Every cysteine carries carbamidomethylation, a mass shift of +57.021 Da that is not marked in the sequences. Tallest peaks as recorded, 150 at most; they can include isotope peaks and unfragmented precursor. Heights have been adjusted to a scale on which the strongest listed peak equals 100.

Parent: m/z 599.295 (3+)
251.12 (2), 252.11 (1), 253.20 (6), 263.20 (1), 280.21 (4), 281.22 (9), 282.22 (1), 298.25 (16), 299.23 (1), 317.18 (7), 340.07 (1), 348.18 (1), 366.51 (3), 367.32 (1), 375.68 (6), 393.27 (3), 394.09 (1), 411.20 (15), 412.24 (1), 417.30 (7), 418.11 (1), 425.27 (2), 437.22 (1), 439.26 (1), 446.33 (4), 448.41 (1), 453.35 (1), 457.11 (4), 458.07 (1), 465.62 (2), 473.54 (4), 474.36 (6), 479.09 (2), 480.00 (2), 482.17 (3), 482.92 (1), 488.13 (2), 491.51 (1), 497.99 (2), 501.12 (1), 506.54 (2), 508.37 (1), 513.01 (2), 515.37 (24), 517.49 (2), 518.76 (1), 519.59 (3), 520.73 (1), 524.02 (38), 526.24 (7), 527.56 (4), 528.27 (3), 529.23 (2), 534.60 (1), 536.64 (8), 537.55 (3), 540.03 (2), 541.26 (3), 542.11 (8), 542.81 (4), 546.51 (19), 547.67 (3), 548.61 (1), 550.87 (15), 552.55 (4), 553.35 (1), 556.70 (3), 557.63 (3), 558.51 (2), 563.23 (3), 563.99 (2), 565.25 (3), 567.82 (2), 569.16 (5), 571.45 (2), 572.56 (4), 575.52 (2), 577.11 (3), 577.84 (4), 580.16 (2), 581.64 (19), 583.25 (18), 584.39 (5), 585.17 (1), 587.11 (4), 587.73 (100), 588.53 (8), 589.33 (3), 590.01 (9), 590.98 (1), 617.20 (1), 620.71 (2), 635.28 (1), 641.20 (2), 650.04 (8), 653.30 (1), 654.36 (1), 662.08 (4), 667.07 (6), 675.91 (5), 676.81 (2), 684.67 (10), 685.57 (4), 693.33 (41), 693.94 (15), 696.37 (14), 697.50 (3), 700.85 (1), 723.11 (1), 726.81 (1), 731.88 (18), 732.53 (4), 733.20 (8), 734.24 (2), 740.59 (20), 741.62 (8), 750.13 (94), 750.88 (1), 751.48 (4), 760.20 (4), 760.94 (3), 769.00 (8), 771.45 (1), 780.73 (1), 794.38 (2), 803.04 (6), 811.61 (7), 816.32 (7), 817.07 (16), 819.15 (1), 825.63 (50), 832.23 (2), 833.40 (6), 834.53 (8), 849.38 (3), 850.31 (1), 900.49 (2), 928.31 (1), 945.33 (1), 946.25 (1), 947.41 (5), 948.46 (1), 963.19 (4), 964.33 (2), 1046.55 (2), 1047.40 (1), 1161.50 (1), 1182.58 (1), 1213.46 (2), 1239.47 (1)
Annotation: y3 at 317.18 | b3 at 411.20 | b3 M+1 at 412.24 | y7++ at 417.30 | b7++ at 425.27 | y4 at 446.33 | y8++ at 474.36 | b8++ at 482.17 | y9++ at 524.02 | b9++ or b14+++ at 550.87 | y5-H2O at 565.25 | y10++ at 581.64 | y5 at 583.25 | y5 M+1 at 584.39 | b11++ at 675.91 | y12++ at 693.33 | y6 at 696.37 | y6 M+1 at 697.50 | b12++ at 740.59 | y13++ or b6 at 750.13 | b13++ at 769.00 | b14++ at 825.63 | y7 at 833.40 | b7 at 849.38 | b7 M+1 at 850.31 | y8 at 947.41 | y8 M+1 at 948.46
Peptide call: CHISHDVNHLHEGLK, probability 99%
Calculated monoisotopic mass: 1794.8584 Da; Cleavages seen: 11 of 14; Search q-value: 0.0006; Observed mass: 1794.863 Da

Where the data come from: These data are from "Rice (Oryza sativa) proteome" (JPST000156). In terms of species, the sample is from Oryza sativa. Conditions of this sample: material: undifferentiated cultured cells; extract: tryptic digest; fraction: IEF fraction 4. Protease: trypsin. Note that the instrument was LTQ Orbitrap. MS2 resolution: low (0.5 m/z tolerance).